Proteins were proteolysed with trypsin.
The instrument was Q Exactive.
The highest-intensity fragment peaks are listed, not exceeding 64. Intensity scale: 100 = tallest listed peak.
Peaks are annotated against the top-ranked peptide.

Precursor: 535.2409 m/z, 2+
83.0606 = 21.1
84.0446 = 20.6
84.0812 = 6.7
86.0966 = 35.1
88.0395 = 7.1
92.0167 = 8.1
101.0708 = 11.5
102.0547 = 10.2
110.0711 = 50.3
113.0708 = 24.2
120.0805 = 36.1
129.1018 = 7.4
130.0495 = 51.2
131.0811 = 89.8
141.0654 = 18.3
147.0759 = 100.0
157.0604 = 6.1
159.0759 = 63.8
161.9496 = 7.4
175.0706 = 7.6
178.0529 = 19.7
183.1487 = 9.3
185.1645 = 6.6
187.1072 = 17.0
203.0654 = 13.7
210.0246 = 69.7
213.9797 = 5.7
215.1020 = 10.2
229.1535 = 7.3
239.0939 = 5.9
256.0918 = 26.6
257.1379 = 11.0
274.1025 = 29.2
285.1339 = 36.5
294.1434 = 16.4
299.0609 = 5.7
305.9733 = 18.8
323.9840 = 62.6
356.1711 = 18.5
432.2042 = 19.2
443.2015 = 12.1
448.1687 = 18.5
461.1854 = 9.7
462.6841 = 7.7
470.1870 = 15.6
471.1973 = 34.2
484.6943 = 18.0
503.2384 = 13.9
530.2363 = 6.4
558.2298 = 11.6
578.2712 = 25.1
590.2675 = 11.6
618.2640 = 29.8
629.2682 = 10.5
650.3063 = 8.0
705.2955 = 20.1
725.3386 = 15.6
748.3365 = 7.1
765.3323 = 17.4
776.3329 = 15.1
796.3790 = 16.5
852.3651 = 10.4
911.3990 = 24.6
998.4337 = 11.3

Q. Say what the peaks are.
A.
- 147.0759: y1
- 294.1434: y2
- 578.2712: y4
- 725.3386: y5
- 796.3790: y6
- 911.3990: y7
- 998.4337: y8
- 159.0759: b2
- 274.1025: b3
- 629.2682: b6
- 776.3329: b7
- 130.0495: y1-NH3
- 141.0654: b2-H2O
- 256.0918: b3-H2O
- 131.0811: a2
- 748.3365: a7
- 175.0706: internal SD-CO
- 203.0654: internal SD
- 257.1379: internal FH-CO
- 285.1339: internal FH
- 356.1711: internal AFH
- 432.2042: internal FHF
- 471.1973: internal DAFH
- 503.2384: internal AFHF
- 84.0446: Q-NH3 immonium
- 88.0395: D immonium
- 101.0708: Q immonium
- 110.0711: H immonium
- 120.0805: F immonium

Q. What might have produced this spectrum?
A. {"ASDAFHFFQ": "99%"}

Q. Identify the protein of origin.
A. Clustered mitochondria protein homolog (CLUH, O75153, Homo sapiens), residues 975 to 983; it is shared, with other genes numbering 1.

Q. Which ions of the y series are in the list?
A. y1, y2, y4, y5, y6, y7 and y8.

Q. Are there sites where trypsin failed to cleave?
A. None present.

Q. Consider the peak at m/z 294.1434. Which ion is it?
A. Peak at m/z 294.1434, assigned y2: the last 2 residues (FQ), charge 1+.